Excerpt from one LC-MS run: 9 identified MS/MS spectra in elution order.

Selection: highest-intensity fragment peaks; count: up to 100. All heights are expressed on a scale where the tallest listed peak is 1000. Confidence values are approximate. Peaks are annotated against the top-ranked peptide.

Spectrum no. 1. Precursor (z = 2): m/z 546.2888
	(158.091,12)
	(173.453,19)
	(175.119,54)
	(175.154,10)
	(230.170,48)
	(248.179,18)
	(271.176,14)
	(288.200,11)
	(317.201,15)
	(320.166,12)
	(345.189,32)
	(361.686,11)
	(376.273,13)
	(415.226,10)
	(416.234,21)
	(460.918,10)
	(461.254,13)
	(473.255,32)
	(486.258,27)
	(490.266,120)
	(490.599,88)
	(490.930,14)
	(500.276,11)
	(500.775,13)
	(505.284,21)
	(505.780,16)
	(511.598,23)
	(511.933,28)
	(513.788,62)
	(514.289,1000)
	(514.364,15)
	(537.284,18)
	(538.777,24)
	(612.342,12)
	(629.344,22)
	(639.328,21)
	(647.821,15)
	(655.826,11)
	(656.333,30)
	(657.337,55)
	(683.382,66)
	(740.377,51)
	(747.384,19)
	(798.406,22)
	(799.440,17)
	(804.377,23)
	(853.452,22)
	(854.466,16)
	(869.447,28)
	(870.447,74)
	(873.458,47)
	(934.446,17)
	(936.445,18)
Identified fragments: y(1)-NH3 158.091, y(1) 175.119, cleaved tag 230.170, y(2)-NH3 271.176, y(2) 288.200, a(1) 317.201, b(2) 416.234, b(3) 473.255, precursor-CH4SO++ 514.289, precursor-H2O++ 537.284, y(6)-CH4SO 612.342, a(5) 629.344, b(5)-H2O 639.328, b(5) 657.337, y(7)-CH4SO 683.382, b(6)-CH4SO 740.377, y(7) 747.384, b(6) 804.377
Suggested sequence: (+229.16)-DAGPSM(+15.99)IR, probability 90%

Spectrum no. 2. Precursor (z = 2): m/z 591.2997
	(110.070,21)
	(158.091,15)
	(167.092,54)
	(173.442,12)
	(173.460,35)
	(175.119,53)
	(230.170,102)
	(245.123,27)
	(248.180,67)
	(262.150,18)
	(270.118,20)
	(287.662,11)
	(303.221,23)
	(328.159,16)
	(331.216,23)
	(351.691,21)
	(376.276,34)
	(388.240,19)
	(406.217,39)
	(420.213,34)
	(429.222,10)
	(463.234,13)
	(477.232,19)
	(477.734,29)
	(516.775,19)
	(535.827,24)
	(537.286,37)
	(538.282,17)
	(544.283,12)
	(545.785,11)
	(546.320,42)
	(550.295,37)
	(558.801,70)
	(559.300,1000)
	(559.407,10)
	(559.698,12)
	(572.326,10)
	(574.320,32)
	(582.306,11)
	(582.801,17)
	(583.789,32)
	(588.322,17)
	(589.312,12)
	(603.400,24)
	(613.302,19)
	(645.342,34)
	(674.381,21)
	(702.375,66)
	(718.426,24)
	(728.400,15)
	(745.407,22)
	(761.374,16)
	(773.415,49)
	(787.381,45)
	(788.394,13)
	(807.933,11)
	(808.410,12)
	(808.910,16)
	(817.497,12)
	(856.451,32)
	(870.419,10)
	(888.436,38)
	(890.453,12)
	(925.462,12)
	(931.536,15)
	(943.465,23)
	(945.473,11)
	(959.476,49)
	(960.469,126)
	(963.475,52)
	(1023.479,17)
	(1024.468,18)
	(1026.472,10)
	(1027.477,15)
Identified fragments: y(1)-NH3 158.091, y(1) 175.119, cleaved tag 230.170, y(2)-NH3 245.123, y(2) 262.150, a(1) 303.221, b(1) 331.216, b(2) 388.240, y(5)-CH4SO 544.283, a(3) 546.320, precursor-CH4SO++ 559.300, b(3) 574.320, precursor-H2O++ 582.306, a(4) 674.381, b(4) 702.375, b(5) 773.415, y(7)-CH4SO 787.381, b(6)-CH4SO 856.451
Suggested sequence: (+229.16)-TGWQAM(+15.99)SR, probability 90%

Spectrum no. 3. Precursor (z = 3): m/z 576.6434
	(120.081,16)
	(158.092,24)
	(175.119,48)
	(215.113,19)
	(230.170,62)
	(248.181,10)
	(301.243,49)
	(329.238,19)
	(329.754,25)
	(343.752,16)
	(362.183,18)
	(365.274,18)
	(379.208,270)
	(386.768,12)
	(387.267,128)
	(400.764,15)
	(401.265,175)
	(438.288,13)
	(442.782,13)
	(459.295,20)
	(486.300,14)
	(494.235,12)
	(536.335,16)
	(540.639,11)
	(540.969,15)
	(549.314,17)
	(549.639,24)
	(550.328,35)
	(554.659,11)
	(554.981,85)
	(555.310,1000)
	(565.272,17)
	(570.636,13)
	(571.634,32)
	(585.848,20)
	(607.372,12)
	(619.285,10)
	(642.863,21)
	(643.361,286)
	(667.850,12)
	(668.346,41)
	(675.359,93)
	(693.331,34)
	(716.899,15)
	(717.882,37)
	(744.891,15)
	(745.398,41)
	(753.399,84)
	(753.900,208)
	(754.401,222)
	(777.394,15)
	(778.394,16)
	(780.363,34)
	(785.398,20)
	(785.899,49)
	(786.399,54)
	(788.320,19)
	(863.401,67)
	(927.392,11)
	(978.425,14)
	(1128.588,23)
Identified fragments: immonium F 120.081, y(1)-NH3 158.092, y(1) 175.119, y(2)-NH3 215.113, cleaved tag 230.170, a(1) 301.243, b(1) 329.238, b(2)++ 343.752, y(3)-NH3 362.183, y(3) 379.208, b(3)++ 401.265, y(4) 494.235, precursor-CH4SO+++ 555.310, y(5) 565.272, precursor-H2O+++ 570.636, b(8)++ 675.359, y(6) 693.331, y(7) 780.363, y(8)-CH4SO 863.401, y(8) 927.392, y(9)-CH4SO 978.425
Suggested sequence: (+229.16)-VK(+229.16)DM(+15.99)SQADFGR, probability 99%

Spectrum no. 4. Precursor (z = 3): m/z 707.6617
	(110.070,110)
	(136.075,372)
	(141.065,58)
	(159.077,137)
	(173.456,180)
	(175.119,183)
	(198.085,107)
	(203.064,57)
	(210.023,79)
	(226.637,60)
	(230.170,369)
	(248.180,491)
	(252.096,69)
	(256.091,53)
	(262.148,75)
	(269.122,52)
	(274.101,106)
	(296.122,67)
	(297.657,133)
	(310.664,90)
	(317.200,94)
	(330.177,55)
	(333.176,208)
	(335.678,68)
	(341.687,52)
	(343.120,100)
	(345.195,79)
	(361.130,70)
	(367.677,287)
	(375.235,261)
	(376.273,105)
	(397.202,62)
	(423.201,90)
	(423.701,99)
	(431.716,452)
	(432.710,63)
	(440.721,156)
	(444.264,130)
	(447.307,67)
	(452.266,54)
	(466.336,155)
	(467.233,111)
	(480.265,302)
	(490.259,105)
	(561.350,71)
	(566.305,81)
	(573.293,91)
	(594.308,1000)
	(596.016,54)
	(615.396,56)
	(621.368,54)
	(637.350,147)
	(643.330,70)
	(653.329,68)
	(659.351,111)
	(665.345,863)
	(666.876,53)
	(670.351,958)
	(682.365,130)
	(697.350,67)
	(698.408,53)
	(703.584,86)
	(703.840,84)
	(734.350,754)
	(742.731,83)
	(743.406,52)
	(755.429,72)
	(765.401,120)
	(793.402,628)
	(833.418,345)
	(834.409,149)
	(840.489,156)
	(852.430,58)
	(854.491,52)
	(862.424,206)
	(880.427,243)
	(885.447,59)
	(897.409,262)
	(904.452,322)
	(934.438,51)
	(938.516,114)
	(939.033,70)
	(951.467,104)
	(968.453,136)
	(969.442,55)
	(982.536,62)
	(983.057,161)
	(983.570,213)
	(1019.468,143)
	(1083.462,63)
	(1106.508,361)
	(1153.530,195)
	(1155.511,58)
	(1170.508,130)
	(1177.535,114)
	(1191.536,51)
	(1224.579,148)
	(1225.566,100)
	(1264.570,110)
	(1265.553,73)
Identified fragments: immonium Y 136.075, int SA-H2O 141.065, int SA 159.077, y(1) 175.119, int SD 203.064, cleaved tag 230.170, int ASD-H2O 256.091, y(2) 262.148, int ASD 274.101, b(1) 317.200, y(6)-CH4SO++ 335.678, y(6)++ 367.677, y(3) 375.235, a(2) 452.266, b(2) 480.265, y(4) 490.259, a(3) 566.305, b(3) 594.308, a(4) 637.350, b(4) 665.345, y(6)-CH4SO 670.351, y(6) 734.350, b(5) 793.402, y(7)-CH4SO 833.418, b(6)-H2O 862.424, b(6) 880.427, y(7) 897.409, y(8)-CH4SO 904.452, b(7)-NH3 934.438, b(7) 951.467, y(8) 968.453, y(9) 1083.462, y(10)-CH4SO 1106.508, b(9) 1153.530, y(10) 1170.508, b(10) 1224.579, y(12)-CH4SO 1264.570
Suggested sequence: (+229.16)-SYNAQSASDAYPM(+15.99)DISR, probability 99%

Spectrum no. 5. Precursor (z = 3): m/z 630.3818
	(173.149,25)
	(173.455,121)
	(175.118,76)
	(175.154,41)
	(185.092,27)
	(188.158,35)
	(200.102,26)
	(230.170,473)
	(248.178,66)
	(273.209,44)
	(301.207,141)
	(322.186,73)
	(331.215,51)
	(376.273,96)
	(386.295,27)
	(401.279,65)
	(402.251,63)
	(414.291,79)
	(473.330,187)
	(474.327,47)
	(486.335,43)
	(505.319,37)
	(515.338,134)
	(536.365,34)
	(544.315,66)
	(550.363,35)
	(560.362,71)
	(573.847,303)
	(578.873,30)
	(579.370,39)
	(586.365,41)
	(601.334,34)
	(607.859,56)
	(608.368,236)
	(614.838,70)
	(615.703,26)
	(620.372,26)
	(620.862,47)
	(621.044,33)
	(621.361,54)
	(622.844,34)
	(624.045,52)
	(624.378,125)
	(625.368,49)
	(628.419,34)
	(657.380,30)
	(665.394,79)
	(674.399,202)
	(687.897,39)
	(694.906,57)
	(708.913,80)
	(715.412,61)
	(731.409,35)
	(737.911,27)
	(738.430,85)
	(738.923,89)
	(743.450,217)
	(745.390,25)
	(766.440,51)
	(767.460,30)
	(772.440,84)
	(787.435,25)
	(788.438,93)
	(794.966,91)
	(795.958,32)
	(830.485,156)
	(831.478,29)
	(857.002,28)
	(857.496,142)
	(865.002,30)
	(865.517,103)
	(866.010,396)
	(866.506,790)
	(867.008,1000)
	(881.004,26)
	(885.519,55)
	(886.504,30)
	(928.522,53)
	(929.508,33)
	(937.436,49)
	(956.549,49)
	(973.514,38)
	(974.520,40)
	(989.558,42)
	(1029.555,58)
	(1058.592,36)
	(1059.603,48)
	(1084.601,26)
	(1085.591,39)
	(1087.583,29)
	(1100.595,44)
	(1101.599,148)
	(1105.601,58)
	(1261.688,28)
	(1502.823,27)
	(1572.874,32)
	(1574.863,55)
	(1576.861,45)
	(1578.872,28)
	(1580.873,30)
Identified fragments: cleaved tag 230.170, a(1) 273.209, b(1) 301.207, y(1) 376.273, a(2) 386.295, b(2) 414.291, y(2) 473.330, b(3) 515.338, y(3) 560.362, y(6)++ 573.847, b(7)++ 608.368, y(7)-NH3++ 622.844, precursor-H2O+++ 624.378, b(4) 628.419, y(4)-NH3 657.380, b(8)++ 665.394, y(4) 674.399, y(8)++ 687.897, b(9)++ 708.913, y(9)++ 738.430, b(5) 743.450, y(10)++ 794.966
Suggested sequence: (+229.16)-ALTIDK(+229.16)DNSPK(+229.16), probability 99%

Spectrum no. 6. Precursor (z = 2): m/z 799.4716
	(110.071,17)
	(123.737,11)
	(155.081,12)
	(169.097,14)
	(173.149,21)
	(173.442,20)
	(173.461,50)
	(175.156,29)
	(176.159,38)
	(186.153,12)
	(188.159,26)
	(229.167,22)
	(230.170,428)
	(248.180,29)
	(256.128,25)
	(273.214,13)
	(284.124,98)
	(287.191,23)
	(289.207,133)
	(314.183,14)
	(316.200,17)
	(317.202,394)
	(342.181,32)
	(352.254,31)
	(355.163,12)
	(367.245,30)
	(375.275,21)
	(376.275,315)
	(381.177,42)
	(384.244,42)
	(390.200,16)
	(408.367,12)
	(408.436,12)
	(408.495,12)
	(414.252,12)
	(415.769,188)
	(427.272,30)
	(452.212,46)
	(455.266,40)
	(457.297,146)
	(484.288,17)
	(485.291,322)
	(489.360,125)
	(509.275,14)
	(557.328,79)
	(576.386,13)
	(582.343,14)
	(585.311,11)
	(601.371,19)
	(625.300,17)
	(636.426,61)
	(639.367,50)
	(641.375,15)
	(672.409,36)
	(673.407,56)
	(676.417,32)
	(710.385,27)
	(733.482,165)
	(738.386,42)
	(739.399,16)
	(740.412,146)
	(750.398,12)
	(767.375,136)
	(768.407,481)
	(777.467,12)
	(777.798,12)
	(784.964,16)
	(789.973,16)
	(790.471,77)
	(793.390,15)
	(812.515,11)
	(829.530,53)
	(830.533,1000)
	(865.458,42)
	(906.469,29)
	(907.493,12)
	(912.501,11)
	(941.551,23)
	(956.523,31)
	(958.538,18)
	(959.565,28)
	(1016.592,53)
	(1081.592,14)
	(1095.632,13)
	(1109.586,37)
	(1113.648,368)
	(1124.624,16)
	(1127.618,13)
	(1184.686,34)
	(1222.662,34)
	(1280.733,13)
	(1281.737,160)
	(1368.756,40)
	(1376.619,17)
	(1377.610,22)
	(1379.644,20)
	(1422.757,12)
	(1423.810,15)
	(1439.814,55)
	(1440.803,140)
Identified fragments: int PG 155.081, int PA 169.097, cleaved tag 230.170, int PGE 284.124, a(1) 289.207, b(1) 317.202, int PPF 342.181, int APGE 355.163, y(1) 376.275, int PGEP 381.177, b(2) 414.252, y(5)++ 415.769, int PAPGE 452.212, int PPFI 455.266, a(3) 457.297, b(3) 485.291, y(2) 489.360, y(8)++ 557.328, b(4) 582.343, int PGEPPF 625.300, y(3) 636.426, b(5) 639.367, y(10)++ 641.375, y(4) 733.482, a(6) 740.412, b(6)-H2O 750.398, b(6) 768.407, precursor-H2O++ 790.471, y(5) 830.533, b(7) 865.458, y(7) 1016.592, a(9) 1081.592, y(8)-H2O 1095.632, b(9) 1109.586, y(8) 1113.648, y(9) 1184.686, b(10) 1222.662, y(10) 1281.737
Suggested sequence: (+229.16)-SPAPGEPPFIK(+229.16), probability 99%

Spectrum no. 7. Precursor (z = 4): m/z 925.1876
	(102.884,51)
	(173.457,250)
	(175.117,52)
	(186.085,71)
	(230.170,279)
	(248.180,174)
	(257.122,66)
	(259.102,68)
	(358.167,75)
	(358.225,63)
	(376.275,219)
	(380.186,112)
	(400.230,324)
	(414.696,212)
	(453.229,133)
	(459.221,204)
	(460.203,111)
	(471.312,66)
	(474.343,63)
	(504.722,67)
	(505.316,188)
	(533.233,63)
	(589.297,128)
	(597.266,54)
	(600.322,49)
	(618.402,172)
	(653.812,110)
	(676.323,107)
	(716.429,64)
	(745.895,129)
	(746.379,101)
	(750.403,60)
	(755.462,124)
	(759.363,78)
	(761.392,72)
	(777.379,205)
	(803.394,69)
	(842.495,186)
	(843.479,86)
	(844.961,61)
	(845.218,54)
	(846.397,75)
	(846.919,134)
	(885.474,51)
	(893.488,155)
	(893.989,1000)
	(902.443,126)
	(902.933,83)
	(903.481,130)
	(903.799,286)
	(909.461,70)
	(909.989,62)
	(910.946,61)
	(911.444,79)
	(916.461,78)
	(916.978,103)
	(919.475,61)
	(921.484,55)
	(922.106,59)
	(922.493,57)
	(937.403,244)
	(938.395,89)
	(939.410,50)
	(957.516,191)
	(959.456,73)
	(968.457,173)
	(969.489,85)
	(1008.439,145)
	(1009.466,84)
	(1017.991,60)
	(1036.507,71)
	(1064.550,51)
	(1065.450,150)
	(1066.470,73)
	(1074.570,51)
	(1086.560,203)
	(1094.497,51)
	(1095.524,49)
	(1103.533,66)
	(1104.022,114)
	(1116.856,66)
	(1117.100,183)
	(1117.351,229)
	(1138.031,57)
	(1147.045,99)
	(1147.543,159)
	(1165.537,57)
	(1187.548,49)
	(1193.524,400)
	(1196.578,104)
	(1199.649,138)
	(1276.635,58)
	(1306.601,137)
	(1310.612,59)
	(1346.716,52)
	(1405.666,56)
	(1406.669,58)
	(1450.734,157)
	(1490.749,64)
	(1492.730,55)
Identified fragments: cleaved tag 230.170, int AGQ 257.122, int SGN 259.102, b(2) 358.225, y(1) 376.275, y(2) 505.316, b(4) 589.297, y(8)++ 600.322, y(3) 618.402, b(5) 676.323, y(11)++ 745.895, y(4) 755.462, b(6)-H2O 759.363, b(6) 777.379, y(12)++ 803.394, y(5) 842.495, y(13)++ 846.919, y(14)-NH3++ 902.443, y(14)++ 910.946, y(14)++ isotope 911.444, b(7) 937.403, y(6) 957.516, y(15)-H2O++ 959.456, y(15)++ 968.457, b(8) 1008.439, y(16)-NH3++ 1009.466, y(16)++ 1017.991, b(9) 1065.450, y(7) 1086.560, y(18)++ 1103.533, y(19)-H2O++ 1138.031, y(19)++ 1147.045, y(19)++ isotope 1147.543, b(10) 1193.524, y(20)++ 1196.578, y(8) 1199.649, b(11) 1306.601, y(9) 1346.716, b(12) 1405.666, b(12) isotope 1406.669, y(11) 1490.749, b(13) 1492.730
Suggested sequence: (+229.16)-AGAC(+57.02)STC(+57.02)AGQIVSGNVDQSDGSFLEDSHLEK(+229.16), probability 99%

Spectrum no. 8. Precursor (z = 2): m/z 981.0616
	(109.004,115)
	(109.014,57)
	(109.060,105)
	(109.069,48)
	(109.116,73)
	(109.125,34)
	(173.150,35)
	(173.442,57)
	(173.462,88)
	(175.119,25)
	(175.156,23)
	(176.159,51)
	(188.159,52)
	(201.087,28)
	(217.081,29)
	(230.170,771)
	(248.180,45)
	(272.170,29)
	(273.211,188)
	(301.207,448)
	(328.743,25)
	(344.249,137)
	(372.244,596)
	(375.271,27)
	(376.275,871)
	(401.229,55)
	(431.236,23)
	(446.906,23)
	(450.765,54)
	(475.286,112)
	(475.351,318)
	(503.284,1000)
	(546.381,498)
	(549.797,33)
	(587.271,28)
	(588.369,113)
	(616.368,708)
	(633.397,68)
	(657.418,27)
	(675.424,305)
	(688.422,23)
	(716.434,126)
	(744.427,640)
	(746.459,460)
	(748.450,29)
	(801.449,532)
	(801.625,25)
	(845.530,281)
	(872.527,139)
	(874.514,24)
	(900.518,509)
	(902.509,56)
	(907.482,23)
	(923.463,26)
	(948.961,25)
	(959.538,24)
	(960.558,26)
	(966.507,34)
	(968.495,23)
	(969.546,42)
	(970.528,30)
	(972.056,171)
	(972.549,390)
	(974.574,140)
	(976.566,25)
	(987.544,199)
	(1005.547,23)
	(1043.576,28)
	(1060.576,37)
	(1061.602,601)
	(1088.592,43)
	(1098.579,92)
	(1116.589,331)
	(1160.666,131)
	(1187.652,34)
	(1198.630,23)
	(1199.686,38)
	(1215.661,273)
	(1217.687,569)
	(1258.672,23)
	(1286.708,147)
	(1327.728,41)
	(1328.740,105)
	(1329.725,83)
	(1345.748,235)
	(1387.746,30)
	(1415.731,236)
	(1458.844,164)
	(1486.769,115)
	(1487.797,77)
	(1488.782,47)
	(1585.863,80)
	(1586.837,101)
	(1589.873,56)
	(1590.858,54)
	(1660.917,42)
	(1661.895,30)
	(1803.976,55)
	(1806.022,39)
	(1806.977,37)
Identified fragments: int AE 201.087, int SE 217.081, cleaved tag 230.170, a(1) 273.211, b(1) 301.207, a(2) 344.249, b(2) 372.244, y(1) 376.275, a(3) 475.286, b(3) 503.284, y(3) 546.381, a(4) 588.369, b(4) 616.368, y(4)-H2O 657.418, y(4) 675.424, a(5) 716.434, b(5) 744.427, y(5) 746.459, b(6) 801.449, y(6) 845.530, a(7) 872.527, b(7) 900.518, b(8)-H2O 969.546, b(8)-NH3 970.528, precursor-H2O++ 972.056, precursor-NH3++ 972.549, y(7) 974.574, b(8) 987.544, y(8) 1061.602, a(9) 1088.592, b(9)-H2O 1098.579, b(9) 1116.589, y(9) 1160.666, b(10)-NH3 1198.630, y(10)-H2O 1199.686, b(10) 1215.661, y(10) 1217.687, b(11) 1286.708, y(11)-H2O 1327.728, y(11) 1345.748, a(12) 1387.746, b(12) 1415.731, y(12) 1458.844, b(13) 1486.769, y(13) 1589.873, y(14) 1660.917
Suggested sequence: (+229.16)-AAMLQGVSEVAEAVK(+229.16), probability 99%

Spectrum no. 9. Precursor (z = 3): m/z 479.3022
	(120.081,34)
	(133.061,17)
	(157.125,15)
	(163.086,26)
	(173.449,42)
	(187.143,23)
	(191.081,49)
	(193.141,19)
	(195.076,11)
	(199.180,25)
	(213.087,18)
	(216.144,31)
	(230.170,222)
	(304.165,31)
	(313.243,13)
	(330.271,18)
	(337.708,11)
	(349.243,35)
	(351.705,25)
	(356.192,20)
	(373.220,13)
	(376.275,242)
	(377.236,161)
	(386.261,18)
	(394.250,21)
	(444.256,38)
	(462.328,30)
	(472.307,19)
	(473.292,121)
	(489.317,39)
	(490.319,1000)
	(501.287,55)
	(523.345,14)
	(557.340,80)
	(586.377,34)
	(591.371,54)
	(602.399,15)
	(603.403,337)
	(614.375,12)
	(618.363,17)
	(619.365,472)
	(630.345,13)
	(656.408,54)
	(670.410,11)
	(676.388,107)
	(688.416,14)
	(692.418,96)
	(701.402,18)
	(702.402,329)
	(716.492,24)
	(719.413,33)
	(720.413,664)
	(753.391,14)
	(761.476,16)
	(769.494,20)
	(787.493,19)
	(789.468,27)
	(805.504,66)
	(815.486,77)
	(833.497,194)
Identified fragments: immonium F 120.081, cleaved tag 230.170, a(1) 349.243, y(1) 376.275, b(1) 377.236, a(2) 462.328, b(2)-H2O 472.307, b(2) 490.319, y(3)-NH3 586.377, a(3) 591.371, y(3) 603.403, b(3) 619.365, a(4) 692.418, b(4)-H2O 702.402, y(4) 716.492, b(4) 720.413, a(5) 805.504, b(5)-H2O 815.486, b(5) 833.497
Suggested sequence: (+229.16)-FLETLLNK(+229.16), probability 99%

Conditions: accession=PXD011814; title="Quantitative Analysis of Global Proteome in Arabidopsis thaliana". The sample was obtained from Arabidopsis thaliana. The sample: material: seedling. The peptides result from digestion with trypsin. Fragmentation: HCD; instrument: Q Exactive.